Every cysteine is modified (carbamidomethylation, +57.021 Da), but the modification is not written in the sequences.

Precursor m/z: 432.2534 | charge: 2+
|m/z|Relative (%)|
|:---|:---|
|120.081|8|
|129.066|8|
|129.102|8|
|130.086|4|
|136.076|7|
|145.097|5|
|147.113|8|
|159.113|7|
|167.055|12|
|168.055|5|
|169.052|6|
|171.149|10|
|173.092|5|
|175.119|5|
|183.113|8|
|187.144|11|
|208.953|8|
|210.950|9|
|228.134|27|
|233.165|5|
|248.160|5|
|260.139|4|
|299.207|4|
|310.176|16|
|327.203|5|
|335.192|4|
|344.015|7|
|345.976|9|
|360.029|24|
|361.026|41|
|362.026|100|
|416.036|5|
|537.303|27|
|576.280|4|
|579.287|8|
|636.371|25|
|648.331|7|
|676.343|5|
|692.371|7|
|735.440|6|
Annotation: 147.113 (y1 +K); 310.176 (y2 +Y); 537.303 (y5 +GAV); 636.371 (y6 +V); 735.440 (y7 +V); 129.066 (b2 +GA); 228.134 (b3 +V); 327.203 (b4 +V); 129.102 (y1-H2O); 130.086 (y1-NH3); 299.207 (a4); 136.076 (imm Y)
Shortlist: {"GAVVGAVYK": 0.99}
Mods: none | Error: +1.1 ppm | Explained intensity: 30% | Bond coverage: 5 of 8 | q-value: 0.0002 | From protein: Voltage-dependent ion-selective channel (A0A0F7SW09) | Species: Phaffia rhodozyma | Precursor neutral mass: 862.492 Da | Residues the ladder does not order: G1-A2, G5-V7

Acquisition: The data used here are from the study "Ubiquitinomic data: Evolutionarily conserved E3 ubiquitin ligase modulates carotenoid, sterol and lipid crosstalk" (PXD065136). Organism: Phaffia rhodozyma. Experimental condition: strain: CBS 6938; genotype: wild type; material: cells; time: 12 h culture; extract: K-ε-GG ubiquitin remnant peptide enrichment. Proteolysis: trypsin. Instrument used: Q Exactive HF-X. Fragmentation used: HCD.